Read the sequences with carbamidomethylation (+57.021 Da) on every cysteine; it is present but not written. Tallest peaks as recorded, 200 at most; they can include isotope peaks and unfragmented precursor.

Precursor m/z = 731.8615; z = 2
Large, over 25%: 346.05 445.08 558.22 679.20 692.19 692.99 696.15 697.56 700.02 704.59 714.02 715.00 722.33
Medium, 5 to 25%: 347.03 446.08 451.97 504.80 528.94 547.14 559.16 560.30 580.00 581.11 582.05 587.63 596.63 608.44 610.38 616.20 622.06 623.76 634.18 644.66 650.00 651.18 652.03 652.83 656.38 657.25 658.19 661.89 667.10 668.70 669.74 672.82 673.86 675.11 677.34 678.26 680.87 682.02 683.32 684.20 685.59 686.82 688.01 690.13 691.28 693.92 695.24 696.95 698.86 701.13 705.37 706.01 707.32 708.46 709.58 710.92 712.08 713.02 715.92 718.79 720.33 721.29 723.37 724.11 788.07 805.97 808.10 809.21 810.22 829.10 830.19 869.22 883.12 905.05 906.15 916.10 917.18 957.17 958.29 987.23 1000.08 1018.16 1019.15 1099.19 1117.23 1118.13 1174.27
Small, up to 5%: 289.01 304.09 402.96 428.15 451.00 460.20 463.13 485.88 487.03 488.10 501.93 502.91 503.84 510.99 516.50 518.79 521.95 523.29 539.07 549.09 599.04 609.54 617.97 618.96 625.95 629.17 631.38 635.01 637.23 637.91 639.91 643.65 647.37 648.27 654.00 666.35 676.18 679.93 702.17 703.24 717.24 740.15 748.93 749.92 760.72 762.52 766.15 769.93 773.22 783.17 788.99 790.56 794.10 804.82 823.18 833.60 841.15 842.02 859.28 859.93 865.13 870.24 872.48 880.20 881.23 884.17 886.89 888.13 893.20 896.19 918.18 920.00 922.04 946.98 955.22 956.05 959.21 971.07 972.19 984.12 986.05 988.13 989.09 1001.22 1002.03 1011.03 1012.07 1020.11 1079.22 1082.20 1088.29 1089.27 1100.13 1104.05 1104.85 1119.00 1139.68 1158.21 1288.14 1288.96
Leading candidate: DDGSTASTAVLVGNR
Probability: 0.99
PTMs: none; Formula: C58H99N19O25
Ions assigned:
ion	m/z
y(2)+	289.01
y(3)+	346.05
y(4)+	445.08
y(4)+ isotope	446.08
b(6)+	547.14
y(5)+	558.22
y(5)+ isotope	559.16
b(7)+	634.18
b(7)+ isotope	635.01
y(6)+	657.25
b(12)+	1117.23
b(12)+ isotope	1118.13
b(13)+	1174.27

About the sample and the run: Enzyme used for proteolysis: trypsin. Fragmented using CID. The fragment scans are low resolution (about ±0.5 m/z).